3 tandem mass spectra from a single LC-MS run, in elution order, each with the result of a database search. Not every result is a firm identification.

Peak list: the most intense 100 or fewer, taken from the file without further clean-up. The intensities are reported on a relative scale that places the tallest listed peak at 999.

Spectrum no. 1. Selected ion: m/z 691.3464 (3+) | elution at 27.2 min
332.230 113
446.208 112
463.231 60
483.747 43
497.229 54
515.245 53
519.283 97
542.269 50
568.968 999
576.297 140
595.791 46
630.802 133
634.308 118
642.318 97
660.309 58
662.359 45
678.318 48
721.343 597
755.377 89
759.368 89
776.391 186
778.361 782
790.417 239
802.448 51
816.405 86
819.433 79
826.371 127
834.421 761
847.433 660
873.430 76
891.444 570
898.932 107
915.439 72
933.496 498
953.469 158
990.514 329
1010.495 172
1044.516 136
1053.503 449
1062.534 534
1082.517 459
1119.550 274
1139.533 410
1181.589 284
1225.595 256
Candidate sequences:
1) FKE[Carbamidomethyl]ISNAYEVLSDDEKK - long shot
2) FK[Carbamidomethyl]EISNAYEVLSDDEKK - long shot
3) [Carbamidomethyl]-FKEISNAYEVLSDDEKK - long shot
The site of the modification is ambiguous.
Measured neutral mass: 2071.017 Da
Peak identities under the best match: 497.23: b8-NH3^2; 519.28: y4; 634.31: y5; 662.36: b5; 721.34: y6; 759.37: b6-NH3; 776.39: b6; 816.41: y7-H2O; 819.43: a7; 826.37: b14-NH3^2; 834.42: y7; 847.43: b7; 898.93: y15^2; 933.50: y8; 1010.50: b8; 1044.52: y9-H2O; 1062.53: y9; 1139.53: b9; 1225.60: y10

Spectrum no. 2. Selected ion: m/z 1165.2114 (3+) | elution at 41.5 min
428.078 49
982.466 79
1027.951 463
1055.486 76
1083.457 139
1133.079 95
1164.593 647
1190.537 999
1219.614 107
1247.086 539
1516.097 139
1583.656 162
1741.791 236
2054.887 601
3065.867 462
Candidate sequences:
1) TWELENNILPVEPTDSASDSIFHYDDASQAK with an M+1 precursor - toss-up
Measured neutral mass: 3492.612 Da (M+1 peak)
Peak identities: 982.47: b8-H2O; 1027.95: y19^2; 1083.46: y20-H2O^2; 1190.54: y22^2; 1247.09: y23^2; 1741.79: y16; 2054.89: y19

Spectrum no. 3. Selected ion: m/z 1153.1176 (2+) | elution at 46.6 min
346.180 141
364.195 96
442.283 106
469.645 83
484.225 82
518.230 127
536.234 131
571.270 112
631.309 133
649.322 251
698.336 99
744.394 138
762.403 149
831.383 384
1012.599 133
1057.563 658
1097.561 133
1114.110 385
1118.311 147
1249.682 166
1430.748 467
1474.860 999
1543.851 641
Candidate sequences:
1) ISYVDAILGTTLKVPTVDGEVD - toss-up
Measured neutral mass: 2304.221 Da
Peak identities: 346.18: b3-H2O; 364.20: b3; 631.31: b6-H2O; 649.32: b6; 744.39: b7-H2O; 762.40: b7; 831.38: y8; 1430.75: y14; 1474.86: b14; 1543.85: y15

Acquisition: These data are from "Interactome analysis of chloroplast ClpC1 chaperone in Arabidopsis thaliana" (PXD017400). Biological source: Arabidopsis thaliana. Sample conditions: material: rosette leaf, StrepTactin affinity eluate. Proteins were digested with trypsin. Acquisition instrument: Q Exactive.